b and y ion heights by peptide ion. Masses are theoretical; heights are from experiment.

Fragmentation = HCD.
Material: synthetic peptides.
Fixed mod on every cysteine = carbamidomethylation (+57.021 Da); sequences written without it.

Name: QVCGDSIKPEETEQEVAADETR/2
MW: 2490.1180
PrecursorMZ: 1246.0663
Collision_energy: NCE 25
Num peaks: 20
276.167 16 y_2
388.165 6 b_3
405.209 36 y_3
520.236 9 y_4
560.213 20 b_5
591.273 14 y_5
647.245 9 b_6
662.310 11 y_6
760.329 33 b_7
761.379 15 y_7
888.424 29 b_8
890.421 9 y_8
966.463 30 y_17++
1018.480 12 y_9
1132.503 33 y_20++
1377.613 13 y_12
1603.708 100 y_14
1731.803 26 y_15
1829.822 7 b_16
1931.919 11 y_17

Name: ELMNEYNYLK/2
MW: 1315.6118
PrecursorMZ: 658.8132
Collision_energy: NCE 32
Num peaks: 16
147.113 46 y_1
243.134 87 b_2
260.197 38 y_2
374.174 5 b_3
423.260 39 y_3
472.230 1 y_7++
488.217 2 b_4
537.303 47 y_4
537.750 3 y_8++
617.260 3 b_5
700.366 73 y_5
780.323 4 b_6
829.409 50 y_6
943.452 100 y_7
1074.492 68 y_8
1187.577 3 y_9

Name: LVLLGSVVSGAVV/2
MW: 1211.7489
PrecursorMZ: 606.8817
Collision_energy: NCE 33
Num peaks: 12
118.086 55 y_1
213.160 100 b_2
217.155 77 y_2
326.244 63 b_3
432.245 6 y_5
439.328 13 b_4
583.381 18 b_6
682.450 36 b_7
781.518 16 b_8
868.550 6 b_9
925.572 20 b_10
996.609 23 b_11

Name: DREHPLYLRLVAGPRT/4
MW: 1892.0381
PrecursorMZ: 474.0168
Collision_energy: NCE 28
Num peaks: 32
120.066 2 y_1
215.624 1 y_4++
251.143 1 y_5++
269.622 10 b_4++
272.135 1 b_2
318.148 4 b_5++
357.219 1 y_7++
373.219 1 y_3
374.690 5 b_6++
394.212 2 b_9+++
401.178 4 b_3
420.259 1 y_11+++
430.241 2 y_4
435.269 1 y_8++
452.610 100 y_12+++
456.222 1 b_7++
464.930 1 b_11+++
488.609 1 b_12+++
491.811 8 y_9++
498.296 1 y_13+++
501.278 6 y_5
507.616 1 b_13+++
512.764 1 b_8++
538.237 62 b_4
541.311 1 y_14+++
573.343 63 y_10++
600.346 1 y_6
629.885 24 y_11++
678.411 19 y_12++
696.891 1 b_11++
713.430 1 y_7
732.410 1 b_12++

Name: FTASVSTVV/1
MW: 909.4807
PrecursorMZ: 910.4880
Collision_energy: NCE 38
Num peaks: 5
217.155 11 y_2
249.123 100 b_2
320.160 14 b_3
407.193 28 b_4
506.261 5 b_5

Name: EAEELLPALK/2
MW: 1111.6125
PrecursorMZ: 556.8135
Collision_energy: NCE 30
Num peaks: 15
147.113 8 y_1
201.087 14 b_2
260.197 8 y_2
327.731 1 y_6++
330.130 6 b_3
331.234 5 y_3
428.287 100 y_4
459.172 2 b_4
541.371 42 y_5
572.256 3 b_5
654.455 32 y_6
685.340 1 b_6
783.497 28 y_7
912.540 19 y_8
983.577 2 y_9

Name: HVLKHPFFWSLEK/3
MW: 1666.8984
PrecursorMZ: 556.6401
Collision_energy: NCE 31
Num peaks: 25
147.113 44 y_1
237.135 79 b_2
276.155 14 y_2
308.190 12 b_5++
350.219 17 b_3
356.716 12 b_6++
389.239 7 y_3
430.250 15 b_7++
476.271 15 y_4
478.314 22 b_4
503.785 15 b_8++
527.274 100 y_8++
595.803 16 y_9++
596.824 16 b_9++
615.373 9 b_5
640.340 26 b_10++
662.351 27 y_5
696.882 15 b_11++
716.393 23 y_11++
761.404 7 b_12++
765.927 21 y_12++
809.419 71 y_6
956.488 44 y_7
1053.540 66 y_8
1190.599 7 y_9

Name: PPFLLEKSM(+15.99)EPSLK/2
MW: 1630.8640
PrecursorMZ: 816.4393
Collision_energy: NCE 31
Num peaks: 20
147.113 35 y_1
195.113 9 b_2
260.197 14 y_2
342.181 27 b_3
444.282 100 y_4
455.265 42 b_4
568.349 31 b_5
573.324 11 y_5
686.844 12 b_12++
697.392 40 b_6
719.387 32 y_12++
743.387 56 b_13++
767.913 89 y_13++
825.487 34 b_7
912.519 10 b_8
935.487 12 y_8
1064.529 37 y_9
1177.613 28 y_10
1188.597 31 b_10
1290.697 14 y_11